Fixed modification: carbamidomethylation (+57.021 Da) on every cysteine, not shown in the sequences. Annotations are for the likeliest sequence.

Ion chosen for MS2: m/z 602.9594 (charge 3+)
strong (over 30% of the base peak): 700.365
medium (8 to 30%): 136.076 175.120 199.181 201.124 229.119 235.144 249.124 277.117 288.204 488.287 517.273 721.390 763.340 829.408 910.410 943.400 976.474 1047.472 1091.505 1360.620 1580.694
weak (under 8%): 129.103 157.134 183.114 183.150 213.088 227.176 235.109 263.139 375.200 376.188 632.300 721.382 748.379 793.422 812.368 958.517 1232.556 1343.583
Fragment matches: imm. Y 136.076; y1 175.120; a2 199.181; b2 227.176; y3 375.200; y5 517.273; y6 632.300; y7 763.340; y8 910.410; y9 1047.472; y11 1232.556; y13-17 1343.583; y13 1360.620; y15 1580.694
Peptide matches:
#1 LLGYGAANHFMDAAAER: 99%
Mods: none
Molecular formula: C79H119N23O24S
Monoisotopic mass: 1805.8519 Da
Mass error: +2.5 ppm
Explained intensity: 32%
Backbone bonds with an ion: 10 of 16
From protein: Phthiocerol/phenolphthiocerol synthesis polyketide synthase type I PpsE (ppsE3, A0ABY3ZBR3)
Protein positions: 1342-1358
Protein's organism: Streptomyces rimosus
Order taken from the database: G3-Y4, G5-A6, A7-N8, A15-E16

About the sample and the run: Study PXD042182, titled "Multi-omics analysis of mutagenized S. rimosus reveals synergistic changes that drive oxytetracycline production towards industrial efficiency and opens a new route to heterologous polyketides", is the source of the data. Source species: Streptomyces rimosus subsp. rimosus. The peptides come from proteins digested with trypsin. Instrument = Q Exactive HF. Peaks come from MaxQuant's processed lists, in which most multiply charged fragments are given as 1+.